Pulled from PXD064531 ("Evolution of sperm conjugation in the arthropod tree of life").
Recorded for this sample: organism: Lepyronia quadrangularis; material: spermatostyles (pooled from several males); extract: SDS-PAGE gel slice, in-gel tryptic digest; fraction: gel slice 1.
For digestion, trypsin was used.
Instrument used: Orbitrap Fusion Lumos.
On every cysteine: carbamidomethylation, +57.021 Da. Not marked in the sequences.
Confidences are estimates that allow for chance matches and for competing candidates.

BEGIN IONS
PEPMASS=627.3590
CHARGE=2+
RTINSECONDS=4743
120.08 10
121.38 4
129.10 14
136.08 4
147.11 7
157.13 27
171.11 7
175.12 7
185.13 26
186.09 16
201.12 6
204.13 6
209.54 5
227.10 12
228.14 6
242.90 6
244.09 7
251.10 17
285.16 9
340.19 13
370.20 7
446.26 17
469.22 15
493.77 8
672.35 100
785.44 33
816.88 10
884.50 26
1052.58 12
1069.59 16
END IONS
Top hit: ALGQVLPELEGK (confidence 99%)
Modifications: none
Bond coverage: 7 of 11
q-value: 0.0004
Observed mass: 1252.703 Da
Order taken from the database: A1-L2, G3-Q4, P7-E8, L9-E10
Annotated peaks: y1 (147.11); y2 (204.13); y4 (446.26); y6 (672.35); y7 (785.44); y8 (884.50); y10 (1069.59); b2 (185.13); b4 (370.20); y1-H2O (129.10); a2 (157.13); internal LG (171.11); internal GQ (186.09); internal PE (227.10); internal QV (228.14); internal GQV (285.16); internal LPE (340.19)